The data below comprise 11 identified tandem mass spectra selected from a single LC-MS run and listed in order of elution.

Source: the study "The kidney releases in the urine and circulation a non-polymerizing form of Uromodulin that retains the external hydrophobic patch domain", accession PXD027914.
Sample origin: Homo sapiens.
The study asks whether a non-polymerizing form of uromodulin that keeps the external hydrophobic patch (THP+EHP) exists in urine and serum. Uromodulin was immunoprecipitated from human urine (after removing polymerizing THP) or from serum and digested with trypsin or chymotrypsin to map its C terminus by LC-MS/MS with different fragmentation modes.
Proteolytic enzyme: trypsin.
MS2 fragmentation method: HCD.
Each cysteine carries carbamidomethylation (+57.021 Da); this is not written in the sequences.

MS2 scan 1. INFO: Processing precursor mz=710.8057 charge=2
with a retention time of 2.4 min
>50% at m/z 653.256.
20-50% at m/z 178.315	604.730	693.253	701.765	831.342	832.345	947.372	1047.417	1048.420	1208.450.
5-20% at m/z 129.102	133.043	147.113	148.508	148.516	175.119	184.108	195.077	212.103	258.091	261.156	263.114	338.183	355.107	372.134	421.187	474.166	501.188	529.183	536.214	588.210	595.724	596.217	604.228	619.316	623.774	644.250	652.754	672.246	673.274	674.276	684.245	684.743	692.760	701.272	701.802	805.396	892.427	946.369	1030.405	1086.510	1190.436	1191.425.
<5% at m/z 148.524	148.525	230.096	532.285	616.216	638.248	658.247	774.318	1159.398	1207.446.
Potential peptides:
* SSCGHSWSGGKDR: highly likely
Bonds covered: 7 of 12
Fragment ions:
m/z 175.119: y1
m/z 532.285: y5
m/z 619.316: y6
m/z 805.396: y7
m/z 892.427: y8
m/z 1086.510: y10
m/z 623.774: y11(2+)
m/z 529.183: b5
m/z 616.216: b6
m/z 501.188: a5
m/z 701.802: p-H2O(2+)
m/z 133.043: imm. C(cam)
Likely interfering peptide: NPCTDGTHDCNK [z=2] - y1 147.113, b2 212.103, y2 261.156, b3 372.134, y3 421.187, y4 536.214, b5 588.210, y5 673.274, y6 774.318, y7 831.342, y8 946.369, y9 1047.417, y10 1207.446

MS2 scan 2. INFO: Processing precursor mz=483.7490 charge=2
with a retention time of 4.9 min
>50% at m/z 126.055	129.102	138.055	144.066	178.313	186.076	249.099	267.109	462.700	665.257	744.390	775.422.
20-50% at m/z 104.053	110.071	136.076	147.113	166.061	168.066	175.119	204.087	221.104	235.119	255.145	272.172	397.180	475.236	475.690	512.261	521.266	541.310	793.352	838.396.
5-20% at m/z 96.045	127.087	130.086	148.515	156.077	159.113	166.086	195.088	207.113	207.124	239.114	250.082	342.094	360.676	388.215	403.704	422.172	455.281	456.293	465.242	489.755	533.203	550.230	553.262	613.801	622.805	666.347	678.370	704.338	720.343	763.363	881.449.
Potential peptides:
* KGDIYNEK: highly likely
Bonds covered: 4 of 7
Fragment ions:
m/z 147.113: y1
m/z 553.262: y4
m/z 666.347: y5
m/z 838.396: y7
m/z 129.102: y1-H2O
m/z 130.086: y1-NH3
m/z 763.363: y6-H2O
m/z 475.236: p-NH3(2+)
m/z 136.076: imm. Y

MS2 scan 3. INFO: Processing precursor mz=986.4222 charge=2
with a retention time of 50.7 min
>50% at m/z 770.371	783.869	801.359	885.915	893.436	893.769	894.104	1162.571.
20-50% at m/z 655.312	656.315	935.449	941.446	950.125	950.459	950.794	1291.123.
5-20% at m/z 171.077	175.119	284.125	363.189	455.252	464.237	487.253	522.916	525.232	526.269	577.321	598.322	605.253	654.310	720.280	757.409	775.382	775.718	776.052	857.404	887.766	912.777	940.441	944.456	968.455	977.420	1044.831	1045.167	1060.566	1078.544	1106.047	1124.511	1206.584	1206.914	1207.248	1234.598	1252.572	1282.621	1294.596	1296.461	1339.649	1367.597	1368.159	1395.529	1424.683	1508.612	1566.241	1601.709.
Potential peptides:
* (-17.03)-QCVPHDQCACGVLTSEK: almost certain
Bonds covered: 9 of 16
Fragment ions:
m/z 363.189: y3
m/z 464.237: y4
m/z 577.321: y5
m/z 893.436: y8
m/z 1124.511: y10
m/z 1252.572: y11
m/z 1367.597: y12
m/z 1601.709: y14
m/z 801.359: y14(2+)
m/z 605.253: b5
m/z 720.280: b6
m/z 1296.461: b11
m/z 1395.529: b12
m/z 1508.612: b13
m/z 977.420: p-H2O(2+)

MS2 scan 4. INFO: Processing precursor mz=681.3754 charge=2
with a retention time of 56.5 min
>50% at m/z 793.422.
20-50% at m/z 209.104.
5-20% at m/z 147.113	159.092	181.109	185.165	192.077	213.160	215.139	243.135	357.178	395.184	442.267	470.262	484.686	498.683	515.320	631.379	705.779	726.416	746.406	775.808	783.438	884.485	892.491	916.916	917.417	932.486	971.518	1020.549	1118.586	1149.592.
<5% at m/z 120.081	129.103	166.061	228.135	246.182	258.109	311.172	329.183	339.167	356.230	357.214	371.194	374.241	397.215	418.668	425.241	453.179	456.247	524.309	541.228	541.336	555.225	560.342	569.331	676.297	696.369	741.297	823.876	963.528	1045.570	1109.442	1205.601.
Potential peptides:
* VLEGAVPGTYVTR: almost certain
Bonds covered: 6 of 12
Fragment ions:
m/z 696.369: y6
m/z 793.422: y7
m/z 397.215: y7(2+)
m/z 892.491: y8
m/z 963.528: y9
m/z 1020.549: y10
m/z 1149.592: y11
m/z 213.160: b2
m/z 470.262: b5
m/z 569.331: b6
m/z 185.165: a2
m/z 442.267: a5
m/z 541.336: a6
m/z 228.135: internal-GAV
m/z 258.109: internal-EGA
m/z 357.178: internal-EGAV
m/z 371.194: internal-LEGA

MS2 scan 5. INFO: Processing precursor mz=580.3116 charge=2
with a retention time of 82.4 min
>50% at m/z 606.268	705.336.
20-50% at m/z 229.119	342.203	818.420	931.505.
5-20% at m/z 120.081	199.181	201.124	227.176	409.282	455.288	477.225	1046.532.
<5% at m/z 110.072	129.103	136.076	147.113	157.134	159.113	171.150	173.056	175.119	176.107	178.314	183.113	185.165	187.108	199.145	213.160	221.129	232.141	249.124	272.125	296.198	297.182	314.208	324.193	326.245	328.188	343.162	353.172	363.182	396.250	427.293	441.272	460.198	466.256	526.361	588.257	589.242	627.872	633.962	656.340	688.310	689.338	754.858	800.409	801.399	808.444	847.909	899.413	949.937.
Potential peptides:
* LDLLVENMGR: highly likely
Bonds covered: 9 of 9
Fragment ions:
m/z 175.119: y1
m/z 232.141: y2
m/z 363.182: y3
m/z 477.225: y4
m/z 606.268: y5
m/z 705.336: y6
m/z 353.172: y6(2+)
m/z 818.420: y7
m/z 931.505: y8
m/z 466.256: y8(2+)
m/z 1046.532: y9
m/z 229.119: b2
m/z 342.203: b3
m/z 455.288: b4
m/z 460.198: y4-NH3
m/z 588.257: y5-H2O
m/z 589.242: y5-NH3
m/z 688.310: y6-NH3
m/z 800.409: y7-H2O
m/z 801.399: y7-NH3
m/z 324.193: b3-H2O
m/z 201.124: a2
m/z 314.208: a3
m/z 427.293: a4
m/z 185.165: internal-LV-CO
m/z 199.181: internal-LL-CO
m/z 213.160: internal-LV
m/z 227.176: internal-LL
m/z 326.245: internal-LLV
m/z 343.162: internal-VEN
m/z 441.272: internal-DLLV

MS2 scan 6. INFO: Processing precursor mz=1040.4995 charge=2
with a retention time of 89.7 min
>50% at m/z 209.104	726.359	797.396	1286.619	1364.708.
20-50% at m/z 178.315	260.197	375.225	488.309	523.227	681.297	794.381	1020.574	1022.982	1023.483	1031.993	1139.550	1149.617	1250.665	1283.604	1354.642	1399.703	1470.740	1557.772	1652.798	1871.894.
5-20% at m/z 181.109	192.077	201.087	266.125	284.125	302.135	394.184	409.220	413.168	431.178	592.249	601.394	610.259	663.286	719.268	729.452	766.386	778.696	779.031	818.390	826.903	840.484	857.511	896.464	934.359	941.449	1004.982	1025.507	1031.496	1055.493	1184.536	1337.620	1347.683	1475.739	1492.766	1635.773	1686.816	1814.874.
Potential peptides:
* AHGQESAIFNEVAPGYFSR: almost certain
Bonds covered: 14 of 18
Fragment ions:
m/z 409.220: y3
m/z 726.359: y6
m/z 797.396: y7
m/z 896.464: y8
m/z 1025.507: y9
m/z 1139.550: y10
m/z 1286.619: y11
m/z 1399.703: y12
m/z 1470.740: y13
m/z 1557.772: y14
m/z 1686.816: y15
m/z 1814.874: y16
m/z 1871.894: y17
m/z 1004.982: y18(2+)
m/z 209.104: b2
m/z 266.125: b3
m/z 394.184: b4
m/z 523.227: b5
m/z 610.259: b6
m/z 681.297: b7
m/z 794.381: b8
m/z 941.449: b9
m/z 1055.493: b10
m/z 1184.536: b11
m/z 1283.604: b12
m/z 1354.642: b13
m/z 592.249: b6-H2O
m/z 663.286: b7-H2O
m/z 1337.620: b13-NH3
m/z 181.109: a2
m/z 766.386: a8
m/z 1031.496: p-H2O(2+)
m/z 1031.993: p-NH3(2+)

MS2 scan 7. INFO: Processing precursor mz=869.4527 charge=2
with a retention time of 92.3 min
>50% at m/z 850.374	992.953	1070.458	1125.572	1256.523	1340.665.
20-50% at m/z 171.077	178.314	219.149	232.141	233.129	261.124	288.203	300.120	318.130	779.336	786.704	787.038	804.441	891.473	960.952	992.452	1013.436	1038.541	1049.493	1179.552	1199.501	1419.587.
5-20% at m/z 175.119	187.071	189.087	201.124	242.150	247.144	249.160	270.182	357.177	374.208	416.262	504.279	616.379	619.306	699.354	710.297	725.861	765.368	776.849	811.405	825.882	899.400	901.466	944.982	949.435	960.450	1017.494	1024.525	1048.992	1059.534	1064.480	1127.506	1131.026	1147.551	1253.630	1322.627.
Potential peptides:
* GVLQSQSFSGMTVLQR: almost certain
Bonds covered: 10 of 15
Fragment ions:
m/z 175.119: y1
m/z 416.262: y3
m/z 616.379: y5
m/z 804.441: y7
m/z 891.473: y8
m/z 1038.541: y9
m/z 1125.572: y10
m/z 1253.630: y11
m/z 1340.665: y12
m/z 270.182: b3
m/z 725.861: y13-H2O(2+)

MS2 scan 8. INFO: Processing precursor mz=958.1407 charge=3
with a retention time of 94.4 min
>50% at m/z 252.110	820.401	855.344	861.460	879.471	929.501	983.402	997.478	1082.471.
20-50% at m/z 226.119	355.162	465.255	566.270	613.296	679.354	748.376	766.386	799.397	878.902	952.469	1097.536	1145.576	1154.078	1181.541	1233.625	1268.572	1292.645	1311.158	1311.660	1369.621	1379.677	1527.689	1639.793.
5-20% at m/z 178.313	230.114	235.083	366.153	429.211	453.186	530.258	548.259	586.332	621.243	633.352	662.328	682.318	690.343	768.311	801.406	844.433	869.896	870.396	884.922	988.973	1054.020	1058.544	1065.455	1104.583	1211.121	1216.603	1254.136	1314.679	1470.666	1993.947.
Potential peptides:
* NHNSLLSLPQEPYSFSEPAQQAMRK: almost certain
Bonds covered: 15 of 24
Fragment ions:
m/z 633.352: y5
m/z 929.501: y8
m/z 465.255: y8(2+)
m/z 1058.544: y9
m/z 1145.576: y10
m/z 1292.645: y11
m/z 1379.677: y12
m/z 690.343: y12(2+)
m/z 1639.793: y14
m/z 820.401: y14(2+)
m/z 884.922: y15(2+)
m/z 1993.947: y17
m/z 997.478: y17(2+)
m/z 1054.020: y18(2+)
m/z 1097.536: y19(2+)
m/z 1154.078: y20(2+)
m/z 1254.136: y22(2+)
m/z 1311.158: y23(2+)
m/z 252.110: b2
m/z 366.153: b3
m/z 453.186: b4
m/z 566.270: b5
m/z 679.354: b6
m/z 766.386: b7
m/z 879.471: b8
m/z 1104.583: b10
m/z 1233.625: b11
m/z 988.973: y17-NH3(2+)
m/z 235.083: b2-NH3
m/z 548.259: b5-H2O
m/z 662.328: b6-NH3
m/z 748.376: b7-H2O
m/z 861.460: b8-H2O
m/z 1216.603: b11-NH3
m/z 952.469: p-NH3(3+)
m/z 226.119: internal-PQ
m/z 355.162: internal-PQE
m/z 1311.660: y23(2+)+i

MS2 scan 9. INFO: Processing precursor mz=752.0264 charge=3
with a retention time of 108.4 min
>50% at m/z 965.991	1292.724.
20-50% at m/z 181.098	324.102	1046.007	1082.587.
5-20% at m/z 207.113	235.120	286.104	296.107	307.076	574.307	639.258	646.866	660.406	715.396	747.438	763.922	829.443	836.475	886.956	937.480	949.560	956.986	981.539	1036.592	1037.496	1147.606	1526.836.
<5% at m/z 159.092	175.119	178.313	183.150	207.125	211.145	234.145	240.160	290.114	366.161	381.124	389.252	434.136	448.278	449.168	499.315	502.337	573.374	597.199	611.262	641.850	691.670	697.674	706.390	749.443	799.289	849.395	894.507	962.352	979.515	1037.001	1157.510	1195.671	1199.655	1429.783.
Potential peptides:
* YCGTDMPHPITSFSSALTLR: almost certain
Bonds covered: 18 of 19
Fragment ions:
m/z 175.119: y1
m/z 389.252: y3
m/z 502.337: y4
m/z 573.374: y5
m/z 660.406: y6
m/z 747.438: y7
m/z 894.507: y8
m/z 981.539: y9
m/z 1082.587: y10
m/z 1195.671: y11
m/z 1292.724: y12
m/z 646.866: y12(2+)
m/z 1429.783: y13
m/z 715.396: y13(2+)
m/z 1526.836: y14
m/z 763.922: y14(2+)
m/z 829.443: y15(2+)
m/z 886.956: y16(2+)
m/z 937.480: y17(2+)
m/z 965.991: y18(2+)
m/z 1046.007: y19(2+)
m/z 697.674: y19(3+)
m/z 324.102: b2
m/z 381.124: b3
m/z 597.199: b5
m/z 962.352: b8
m/z 706.390: y13-H2O(2+)
m/z 956.986: y18-H2O(2+)
m/z 1037.001: y19-H2O(2+)
m/z 1037.496: y19-NH3(2+)
m/z 296.107: a2
m/z 183.150: internal-PI-CO
m/z 207.125: internal-PH-CO
m/z 211.145: internal-PI
m/z 235.120: internal-PH
m/z 366.161: internal-MPH
m/z 434.136: internal-CGTD

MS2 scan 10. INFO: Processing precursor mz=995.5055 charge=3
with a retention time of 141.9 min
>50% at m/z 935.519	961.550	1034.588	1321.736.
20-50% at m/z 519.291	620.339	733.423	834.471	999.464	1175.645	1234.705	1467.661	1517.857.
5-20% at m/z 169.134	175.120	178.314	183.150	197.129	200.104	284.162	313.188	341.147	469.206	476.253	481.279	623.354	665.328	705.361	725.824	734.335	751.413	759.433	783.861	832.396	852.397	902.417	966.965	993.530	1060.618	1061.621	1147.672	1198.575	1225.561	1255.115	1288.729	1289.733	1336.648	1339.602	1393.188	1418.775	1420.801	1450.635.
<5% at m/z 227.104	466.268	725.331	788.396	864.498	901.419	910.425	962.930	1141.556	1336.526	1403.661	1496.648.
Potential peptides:
* AKEQTFM(+15.99)FPENQPVSSLVTTITGSSLR: almost certain
Bonds covered: 18 of 26
Fragment ions:
m/z 175.120: y1
m/z 519.291: y5
m/z 620.339: y6
m/z 733.423: y7
m/z 834.471: y8
m/z 935.519: y9
m/z 1034.588: y10
m/z 1147.672: y11
m/z 1234.705: y12
m/z 1321.736: y13
m/z 1420.801: y14
m/z 1517.857: y15
m/z 759.433: y15(2+)
m/z 993.530: y19(2+)
m/z 1393.188: y25(2+)
m/z 705.361: b6
m/z 852.397: b7
m/z 999.464: b8
m/z 1225.561: b10
m/z 1339.602: b11
m/z 1467.661: b12
m/z 734.335: b12(2+)
m/z 832.396: b14(2+)
m/z 788.396: b7-CH4SO
m/z 1403.661: b12-CH4SO
m/z 1450.635: b12-NH3
m/z 725.331: b12-H2O(2+)
m/z 725.824: b12-NH3(2+)
m/z 910.425: b16-H2O(2+)
m/z 966.965: b17-H2O(2+)
m/z 169.134: internal-PV-CO
m/z 197.129: internal-PV
m/z 227.104: internal-PE
m/z 284.162: internal-PVS
m/z 341.147: internal-PEN
m/z 469.206: internal-PENQ
m/z 665.328: internal-PENQPV

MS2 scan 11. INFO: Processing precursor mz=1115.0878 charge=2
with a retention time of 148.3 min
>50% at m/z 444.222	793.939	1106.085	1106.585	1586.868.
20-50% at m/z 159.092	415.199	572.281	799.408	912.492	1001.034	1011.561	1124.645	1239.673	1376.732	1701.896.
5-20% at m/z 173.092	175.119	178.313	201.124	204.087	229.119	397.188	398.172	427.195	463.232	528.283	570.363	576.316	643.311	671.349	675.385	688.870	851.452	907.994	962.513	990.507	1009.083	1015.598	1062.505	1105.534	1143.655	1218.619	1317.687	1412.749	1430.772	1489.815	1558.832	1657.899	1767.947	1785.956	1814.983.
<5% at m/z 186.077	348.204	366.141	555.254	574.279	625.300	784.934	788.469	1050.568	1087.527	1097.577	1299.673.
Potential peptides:
* EVWLDPLHDLVLQVQPGDR: almost certain
Bonds covered: 16 of 18
Fragment ions:
m/z 175.119: y1
m/z 444.222: y4
m/z 572.281: y5
m/z 671.349: y6
m/z 799.408: y7
m/z 912.492: y8
m/z 1011.561: y9
m/z 1124.645: y10
m/z 1239.673: y11
m/z 1376.732: y12
m/z 688.870: y12(2+)
m/z 1489.815: y13
m/z 1586.868: y14
m/z 793.939: y14(2+)
m/z 1701.896: y15
m/z 851.452: y15(2+)
m/z 1814.983: y16
m/z 907.994: y16(2+)
m/z 1001.034: y17(2+)
m/z 1050.568: y18(2+)
m/z 229.119: b2
m/z 415.199: b3
m/z 528.283: b4
m/z 643.311: b5
m/z 990.507: b8
m/z 1105.534: b9
m/z 1218.619: b10
m/z 1317.687: b11
m/z 1430.772: b12
m/z 1558.832: b13
m/z 1657.899: b14
m/z 1785.956: b15
m/z 427.195: y4-NH3
m/z 555.254: y5-NH3
m/z 784.934: y14-H2O(2+)
m/z 397.188: b3-H2O
m/z 625.300: b5-H2O
m/z 1087.527: b9-H2O
m/z 1299.673: b11-H2O
m/z 1412.749: b12-H2O
m/z 1767.947: b15-H2O
m/z 201.124: a2
m/z 962.513: a8
m/z 1106.085: p-H2O(2+)
m/z 1106.585: p-NH3(2+)
m/z 348.204: internal-PLH
m/z 463.232: internal-DPLH
m/z 576.316: internal-PLHDL
m/z 675.385: internal-PLHDLV
m/z 159.092: imm. W